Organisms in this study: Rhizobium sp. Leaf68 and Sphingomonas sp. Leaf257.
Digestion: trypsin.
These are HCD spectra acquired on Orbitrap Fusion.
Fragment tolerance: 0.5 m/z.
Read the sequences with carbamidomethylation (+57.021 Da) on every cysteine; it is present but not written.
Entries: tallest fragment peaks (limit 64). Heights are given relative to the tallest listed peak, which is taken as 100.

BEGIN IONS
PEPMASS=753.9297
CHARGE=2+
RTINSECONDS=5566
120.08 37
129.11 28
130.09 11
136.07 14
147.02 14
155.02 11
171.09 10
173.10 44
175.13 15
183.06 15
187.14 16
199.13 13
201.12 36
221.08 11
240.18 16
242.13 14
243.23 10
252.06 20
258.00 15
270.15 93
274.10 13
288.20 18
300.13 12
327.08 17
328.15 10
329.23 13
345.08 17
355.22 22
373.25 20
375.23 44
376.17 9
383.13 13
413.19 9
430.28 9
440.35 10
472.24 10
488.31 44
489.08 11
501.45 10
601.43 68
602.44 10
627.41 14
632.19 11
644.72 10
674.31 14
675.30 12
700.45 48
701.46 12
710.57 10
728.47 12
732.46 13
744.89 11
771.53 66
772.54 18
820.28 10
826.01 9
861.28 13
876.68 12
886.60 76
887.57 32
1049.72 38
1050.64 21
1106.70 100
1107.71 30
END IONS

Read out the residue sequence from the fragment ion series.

The neutral mass calculated from the precursor m/z 753.9297 and charge 2+ is 1505.845 Da.

y-ion ladder, read starting at the C-terminus, from H2O plus a proton (19.018):
y1 175.13: +156.11 = R
y2 274.10: +98.97 = V
y3 375.23: +101.13 = T
y4 488.31: +113.08 = L/I
y5 601.43: +113.12 = L/I
y6 700.45: +99.02 = V
y7 771.53: +71.08 = A
y8 886.60: +115.07 = D
y9 1049.72: +163.12 = Y
y10 1106.70: +56.98 = G
From the last y ion to the whole peptide (MH+): 400.15 = a gap that this step does not resolve

b series, N-terminal residue first, counted from a proton (1.007):
b2 201.12: +200.11 = perhaps A + E, or L/I + S, or T + V (order unknown)
b3 288.20: +87.08 = S

The complement of y 1106.70 lies 112.96 from b 288.20: L/I

These steps get as far as [200.11 Da]SLGYDAVLLTVR, leaving the gaps open. Mass does not tell L from I, so L stands for either.

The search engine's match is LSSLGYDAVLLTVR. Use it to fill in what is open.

- LS: calculated 200.116, observed 200.11
Calculated mass 1505.845 Da; observed 1505.845 Da.

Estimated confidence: 99%
Peak annotations:
| m/z | ion |
|---|---|
| 136.07 | immonium Y |
| 173.10 | a(2) |
| 175.13 | y(1) |
| 183.06 | b(2)-18 |
| 201.12 | b(2) |
| 270.15 | b(3)-18 |
| 274.10 | y(2) |
| 288.20 | b(3) |
| 373.25 | a(4) |
| 375.23 | y(3) |
| 376.17 | y(3)+i |
| 430.28 | a(5) |
| 440.35 | b(5)-18 |
| 488.31 | y(4) |
| 601.43 | y(5) |
| 602.44 | y(5)+i |
| 700.45 | y(6) |
| 701.46 | y(6)+i |
| 744.89 | precursor-18^2 |
| 771.53 | y(7) |
| 772.54 | y(7)+i |
| 886.60 | y(8) |
| 887.57 | y(8)+i |
| 1049.72 | y(9) |
| 1050.64 | y(9)+i |
| 1106.70 | y(10) |
| 1107.71 | y(10)+i |